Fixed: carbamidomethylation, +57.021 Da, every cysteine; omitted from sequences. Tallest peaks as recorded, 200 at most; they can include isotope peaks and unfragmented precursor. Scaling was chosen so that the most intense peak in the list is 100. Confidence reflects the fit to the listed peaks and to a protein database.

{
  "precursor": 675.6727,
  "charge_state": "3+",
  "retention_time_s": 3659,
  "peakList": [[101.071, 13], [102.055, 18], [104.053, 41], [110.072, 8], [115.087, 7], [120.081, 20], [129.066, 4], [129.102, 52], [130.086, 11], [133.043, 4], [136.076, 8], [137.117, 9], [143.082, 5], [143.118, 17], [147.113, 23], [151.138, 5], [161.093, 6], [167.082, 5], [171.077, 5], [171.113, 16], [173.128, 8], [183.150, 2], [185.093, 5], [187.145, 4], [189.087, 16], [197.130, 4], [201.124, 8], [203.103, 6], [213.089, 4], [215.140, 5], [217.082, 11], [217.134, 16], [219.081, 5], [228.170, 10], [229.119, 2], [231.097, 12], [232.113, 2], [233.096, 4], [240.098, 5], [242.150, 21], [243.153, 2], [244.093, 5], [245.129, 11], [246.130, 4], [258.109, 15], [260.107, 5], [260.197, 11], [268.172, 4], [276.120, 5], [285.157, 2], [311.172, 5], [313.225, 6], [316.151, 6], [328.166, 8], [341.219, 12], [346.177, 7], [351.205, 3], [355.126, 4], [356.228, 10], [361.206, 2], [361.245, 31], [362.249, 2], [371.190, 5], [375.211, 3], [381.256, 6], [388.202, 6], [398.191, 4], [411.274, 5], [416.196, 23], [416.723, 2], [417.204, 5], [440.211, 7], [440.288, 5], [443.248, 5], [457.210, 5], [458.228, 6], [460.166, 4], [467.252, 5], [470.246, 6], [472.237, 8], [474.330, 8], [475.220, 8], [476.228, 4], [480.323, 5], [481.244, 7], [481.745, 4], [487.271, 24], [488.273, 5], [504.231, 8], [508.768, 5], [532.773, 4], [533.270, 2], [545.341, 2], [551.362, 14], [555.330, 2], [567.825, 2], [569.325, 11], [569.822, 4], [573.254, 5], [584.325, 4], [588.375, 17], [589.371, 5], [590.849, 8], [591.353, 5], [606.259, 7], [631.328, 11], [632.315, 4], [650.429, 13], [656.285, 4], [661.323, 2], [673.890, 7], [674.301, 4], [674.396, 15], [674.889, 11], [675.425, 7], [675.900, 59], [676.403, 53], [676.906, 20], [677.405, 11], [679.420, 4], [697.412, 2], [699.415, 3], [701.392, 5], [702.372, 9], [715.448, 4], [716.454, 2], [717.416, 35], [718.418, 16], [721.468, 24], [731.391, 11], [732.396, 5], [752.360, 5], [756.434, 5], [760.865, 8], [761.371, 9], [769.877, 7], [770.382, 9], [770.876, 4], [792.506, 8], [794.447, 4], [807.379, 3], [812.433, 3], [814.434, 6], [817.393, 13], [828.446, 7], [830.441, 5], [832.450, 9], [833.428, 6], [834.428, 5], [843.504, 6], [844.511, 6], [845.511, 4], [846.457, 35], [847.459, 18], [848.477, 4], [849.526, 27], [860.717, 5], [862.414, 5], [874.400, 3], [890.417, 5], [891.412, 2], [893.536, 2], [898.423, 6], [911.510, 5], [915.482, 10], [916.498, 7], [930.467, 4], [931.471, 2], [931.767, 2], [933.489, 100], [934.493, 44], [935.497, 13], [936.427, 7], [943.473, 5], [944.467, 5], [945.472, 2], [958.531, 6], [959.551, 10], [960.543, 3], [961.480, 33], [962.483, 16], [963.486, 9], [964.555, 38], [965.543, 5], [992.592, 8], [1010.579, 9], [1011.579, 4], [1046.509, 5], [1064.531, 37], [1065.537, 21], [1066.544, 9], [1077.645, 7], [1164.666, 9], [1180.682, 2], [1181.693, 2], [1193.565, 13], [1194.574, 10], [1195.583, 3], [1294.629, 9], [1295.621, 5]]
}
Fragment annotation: imm Q at 101.071, imm E at 102.055, imm M at 104.053, imm F at 120.081, y1-H2O at 129.102, y1-NH3 at 130.086, y1 at 147.113, internal IT-CO at 187.145, internal SE-CO at 189.087, internal IT-H2O at 197.130, internal TE-CO at 203.103, internal TE-H2O at 213.089, internal IT at 215.140, internal SE at 217.082, internal PF-CO at 217.134, internal MS at 219.081, b2 at 228.170, internal TE at 231.097, internal QM-CO at 232.113, internal EN at 244.093, internal PF at 245.129, internal PF 13C at 246.130, internal QM at 260.107, y2 at 260.197, internal PFT-H2O at 328.166, internal PFT at 346.177, b3 at 356.228, y3 at 361.245, y3 13C at 362.249, internal KQM at 388.202, b7²⁺ at 416.723, internal ENIT at 458.228, internal SEEN at 460.166, y8²⁺ at 467.252, b4-NH3 at 470.246, b8-H2O²⁺ at 472.237, y4 at 474.330, internal PFTE at 475.220, internal PFTE 13C at 476.228, b8²⁺ at 481.244, b8²⁺ 13C at 481.745, b4 at 487.271, b4 13C at 488.273, internal QMPF at 504.231, y9²⁺ at 532.773, y9²⁺ 13C at 533.270, b5 at 584.325, y5 at 588.375, internal PFTEM at 606.259, y6 at 717.416, y6 13C at 718.418, b6 at 731.391, b6 13C at 732.396, y13-H2O²⁺ at 760.865, y13-H2O²⁺ 13C at 761.371, y13²⁺ at 769.877, y13²⁺ 13C at 770.382, b7-H2O at 814.434, y7-H2O at 828.446, y7 at 846.457, y7 13C at 847.459, b15-H2O²⁺ at 874.400, y15-H2O²⁺ at 890.417, y8-H2O at 915.482, y8 at 933.489, y8 13C at 934.493, y8 13C2 at 935.497, b8-H2O at 943.473, b8-NH3 at 944.467, b8-NH3 13C at 945.472, b8 at 961.480, b8 13C at 962.483, b8 13C2 at 963.486, y9-H2O at 1046.509, y9 at 1064.531, y9 13C at 1065.537, y9 13C2 at 1066.544, y10 at 1193.565, y10 13C at 1194.574, y10 13C2 at 1195.583, y11 at 1294.629
Possible sequences:
1) VKQMPFTEMSEENITIK: 99%
PTMs: none
Molecular formula: C88H145N21O29S2
Precursor mass error: +0.2 ppm
Measured neutral mass: 2023.996 Da

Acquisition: Organism(s): Homo sapiens. Sample conditions: extract: whole proteome; method: triplex SILAC (light/medium/heavy), basic reversed-phase fractionation, Q Exactive; silac mix: light DMSO, medium lenalidomide 1 uM, heavy lenalidomide 10 uM; fraction: 05. The peptides come from proteins digested with trypsin. Fragmentation method: HCD.